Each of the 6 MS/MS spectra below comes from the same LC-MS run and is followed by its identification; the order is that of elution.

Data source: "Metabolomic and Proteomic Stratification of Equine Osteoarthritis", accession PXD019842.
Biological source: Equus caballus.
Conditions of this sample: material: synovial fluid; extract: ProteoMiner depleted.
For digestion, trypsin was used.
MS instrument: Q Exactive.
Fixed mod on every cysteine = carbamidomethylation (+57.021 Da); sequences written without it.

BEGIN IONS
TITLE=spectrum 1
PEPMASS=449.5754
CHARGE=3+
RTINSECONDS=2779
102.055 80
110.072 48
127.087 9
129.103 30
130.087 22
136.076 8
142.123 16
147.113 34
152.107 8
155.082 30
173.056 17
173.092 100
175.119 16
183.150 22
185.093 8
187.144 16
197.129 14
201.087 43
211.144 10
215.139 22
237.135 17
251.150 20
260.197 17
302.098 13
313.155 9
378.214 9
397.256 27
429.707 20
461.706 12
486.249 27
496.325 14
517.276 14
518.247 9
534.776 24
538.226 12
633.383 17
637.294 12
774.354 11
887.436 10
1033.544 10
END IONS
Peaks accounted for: 147.113 y1 | 260.197 y2 | 397.256 y3 | 496.325 y4 | 633.383 y5 | 1033.544 y9 | 517.276 y9(2+) | 201.087 b2 | 129.103 y1-18 | 130.087 y1-17 | 173.092 a2 | 173.056 int(GD) | 237.135 int(VH) | 251.150 int(HL) | 302.098 int(GDE) | 102.055 immonium E | 110.072 immonium H
Best candidate: AEIGDEVHVHLK
ID confidence: 99%
Calculated monoisotopic mass: 1345.6990 Da | Protein match: Ceruloplasmin (CP, F6PQ46) | Protein positions: 98-109 | Species: Equus caballus

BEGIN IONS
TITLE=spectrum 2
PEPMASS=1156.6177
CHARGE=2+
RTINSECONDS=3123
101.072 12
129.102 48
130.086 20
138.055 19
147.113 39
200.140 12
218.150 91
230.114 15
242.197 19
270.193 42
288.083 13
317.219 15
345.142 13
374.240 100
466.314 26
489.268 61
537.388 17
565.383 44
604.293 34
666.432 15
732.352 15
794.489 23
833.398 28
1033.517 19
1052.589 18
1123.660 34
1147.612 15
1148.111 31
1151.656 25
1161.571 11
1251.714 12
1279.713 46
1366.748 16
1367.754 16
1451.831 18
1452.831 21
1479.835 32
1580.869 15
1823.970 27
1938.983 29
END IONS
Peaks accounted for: 147.113 y1 | 218.150 y2 | 317.219 y3 | 374.240 y4 | 489.268 y5 | 604.293 y6 | 732.352 y7 | 833.398 y8 | 1033.517 y10 | 1161.571 y11 | 270.193 b2 | 466.314 b4 | 565.383 b5 | 666.432 b6 | 794.489 b7 | 1052.589 b10 | 1151.656 b11 | 1279.713 b12 | 1366.748 b13 | 1479.835 b14 | 1580.869 b15 | 1823.970 b17 | 1938.983 b18 | 129.102 y1-18 | 130.086 y1-17 | 200.140 y2-18 | 242.197 a2 | 537.388 a5 | 1123.660 a11 | 1251.714 a12 | 1451.831 a14 | 1147.612 prec-18(2+) | 1148.111 prec-17(2+) | 230.114 int(TQ) | 288.083 int(DDG) | 345.142 int(TQD) | 101.072 immonium Q | 1367.754 b13 13C | 1452.831 a14 13C
Best candidate: RIPVVTQGSNVQSLTQDDGVAK
ID confidence: 99%
Calculated monoisotopic mass: 2311.2132 Da | Protein match: Complement C3 (C3, A0A9L0RG95) | Protein positions: 459-480 | Species: Equus caballus

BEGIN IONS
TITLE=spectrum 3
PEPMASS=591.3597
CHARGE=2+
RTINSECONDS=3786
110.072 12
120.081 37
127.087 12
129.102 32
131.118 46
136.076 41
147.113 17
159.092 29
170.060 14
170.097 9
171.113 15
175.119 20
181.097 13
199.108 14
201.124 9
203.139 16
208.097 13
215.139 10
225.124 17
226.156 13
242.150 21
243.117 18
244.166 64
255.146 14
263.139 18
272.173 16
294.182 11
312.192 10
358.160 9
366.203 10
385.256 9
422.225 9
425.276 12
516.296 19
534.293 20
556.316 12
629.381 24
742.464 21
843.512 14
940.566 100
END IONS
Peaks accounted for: 175.119 y1 | 272.173 y2 | 385.256 y3 | 516.296 y4 | 629.381 y5 | 742.464 y6 | 843.512 y7 | 940.566 y8 | 242.150 b2 | 255.146 y2-17 | 225.124 b2-17 | 294.182 int(PTL-18) | 312.192 int(PTL) | 425.276 int(PTLL) | 556.316 int(PTLLM)
Best candidate: IQPTLLMIPR
ID confidence: 99%
Calculated monoisotopic mass: 1180.7002 Da | Protein match: Serpin family G member 1 (SERPING1, F7CZW9) | Protein positions: 459-468 | Species: Equus caballus

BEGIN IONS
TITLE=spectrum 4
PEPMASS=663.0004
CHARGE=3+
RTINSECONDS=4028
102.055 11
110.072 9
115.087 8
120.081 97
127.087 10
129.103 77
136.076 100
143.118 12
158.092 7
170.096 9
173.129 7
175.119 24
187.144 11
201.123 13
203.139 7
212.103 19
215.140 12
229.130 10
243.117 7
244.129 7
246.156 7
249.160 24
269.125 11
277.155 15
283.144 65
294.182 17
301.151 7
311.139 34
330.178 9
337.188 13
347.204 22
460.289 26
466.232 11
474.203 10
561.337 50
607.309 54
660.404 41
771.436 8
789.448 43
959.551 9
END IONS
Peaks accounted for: 175.119 y1 | 246.156 y2 | 347.204 y3 | 460.289 y4 | 561.337 y5 | 660.404 y6 | 789.448 y7 | 959.551 y9 | 311.139 b2 | 474.203 b3 | 158.092 y1-17 | 229.130 y2-17 | 330.178 y3-17 | 771.436 y7-18 | 283.144 a2 | 173.129 int(VT-28) | 187.144 int(TI-28) | 201.123 int(VT) | 212.103 int(PN) | 215.140 int(TI) | 249.160 int(YI-28) | 269.125 int(PNG) | 277.155 int(YI) | 102.055 immonium E | 120.081 immonium F | 136.076 immonium Y
Best candidate: FYYIDDPNGLEVTITAR
ID confidence: 99%
Calculated monoisotopic mass: 1985.9735 Da | Protein match: Complement C3 (C3, A0A9L0RG95) | Protein positions: 315-331 | Species: Equus caballus

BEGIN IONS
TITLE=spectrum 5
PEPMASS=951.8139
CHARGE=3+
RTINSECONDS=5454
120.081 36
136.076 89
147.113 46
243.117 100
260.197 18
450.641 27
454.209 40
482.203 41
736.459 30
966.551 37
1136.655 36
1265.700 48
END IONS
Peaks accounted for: 147.113 y1 | 260.197 y2 | 736.459 y6 | 966.551 y8 | 1136.655 y10 | 1265.700 y11 | 482.203 b5 | 454.209 a5 | 120.081 immonium F | 136.076 immonium Y
Best candidate: YGGGFYSTQDTINAIEGLTEYSLLIK
ID confidence: 90%
Calculated monoisotopic mass: 2852.4120 Da | Protein match: Complement C5 (C5, A0A9L0RMF3) | Protein positions: 1280-1305 | Species: Equus caballus

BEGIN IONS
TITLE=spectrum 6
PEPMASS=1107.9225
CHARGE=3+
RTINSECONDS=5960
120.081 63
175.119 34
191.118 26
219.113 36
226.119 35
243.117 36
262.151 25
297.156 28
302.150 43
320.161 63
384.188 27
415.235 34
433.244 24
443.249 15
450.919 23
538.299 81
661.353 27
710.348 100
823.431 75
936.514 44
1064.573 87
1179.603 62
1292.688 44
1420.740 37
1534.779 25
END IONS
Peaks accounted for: 175.119 y1 | 262.151 y2 | 538.299 y4 | 710.348 y6 | 823.431 y7 | 936.514 y8 | 1064.573 y10 | 1179.603 y11 | 1292.688 y12 | 1420.740 y14 | 1534.779 y15 | 219.113 b2 | 320.161 b3 | 433.244 b4 | 661.353 b6 | 302.150 b3-18 | 415.235 b4-18 | 191.118 a2 | 226.119 int(PQ) | 297.156 int(PQA) | 384.188 int(PQAS) | 443.249 int(TLLD) | 120.081 immonium F
Best candidate: AFTLLDPQASPLTTAFLNGALDGALLGDYLSR
ID confidence: 90%
Calculated monoisotopic mass: 3320.7293 Da | Protein match: Peptidoglycan recognition protein 2 (A0A3Q2HAH3) | Protein positions: 209-240 | Species: Equus caballus